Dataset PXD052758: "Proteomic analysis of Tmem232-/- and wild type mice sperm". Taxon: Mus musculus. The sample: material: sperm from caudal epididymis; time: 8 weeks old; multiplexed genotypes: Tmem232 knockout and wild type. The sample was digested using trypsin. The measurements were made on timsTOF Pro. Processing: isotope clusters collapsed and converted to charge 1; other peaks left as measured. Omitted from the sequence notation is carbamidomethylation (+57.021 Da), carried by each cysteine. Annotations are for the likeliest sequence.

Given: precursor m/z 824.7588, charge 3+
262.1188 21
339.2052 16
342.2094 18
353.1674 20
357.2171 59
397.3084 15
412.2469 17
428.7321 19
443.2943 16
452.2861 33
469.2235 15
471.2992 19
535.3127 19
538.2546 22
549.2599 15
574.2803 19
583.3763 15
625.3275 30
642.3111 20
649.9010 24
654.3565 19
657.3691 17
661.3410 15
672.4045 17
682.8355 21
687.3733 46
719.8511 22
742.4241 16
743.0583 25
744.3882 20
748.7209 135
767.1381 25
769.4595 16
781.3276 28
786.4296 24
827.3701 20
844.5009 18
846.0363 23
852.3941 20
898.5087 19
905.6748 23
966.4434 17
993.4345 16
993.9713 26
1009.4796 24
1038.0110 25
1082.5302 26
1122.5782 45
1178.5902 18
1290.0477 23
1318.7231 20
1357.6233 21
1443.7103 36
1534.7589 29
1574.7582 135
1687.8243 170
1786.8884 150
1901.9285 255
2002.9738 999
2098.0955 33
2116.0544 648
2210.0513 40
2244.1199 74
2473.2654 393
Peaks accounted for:
| m/z | ion |
|---|---|
| 339.2052 | b3-H2O |
| 342.2094 | y3-NH3 |
| 357.2171 | b3 |
| 452.2861 | b4-H2O |
| 549.2599 | y9++ |
| 748.7209 | y19+++ |
| 898.5087 | b8 |
| 1009.4796 | y8-NH3 |
| 1122.5782 | y19++ |
| 1443.7103 | y12 |
| 1574.7582 | y13 |
| 1687.8243 | y14 |
| 1786.8884 | y15 |
| 1901.9285 | y16 |
| 2002.9738 | y17 |
| 2116.0544 | y18 |
| 2210.0513 | b19-NH3 |
| 2244.1199 | y19 |
Top hit: DLKITDVIMAFQAMCRGYLAR - 0.90
Formula: C108H178N30O30S3
Monoisotopic mass: 2471.2487 Da
Mass error: +2.4 ppm
Source protein: Myosin-11 (Myh11, O08638)
Position in protein: 783-803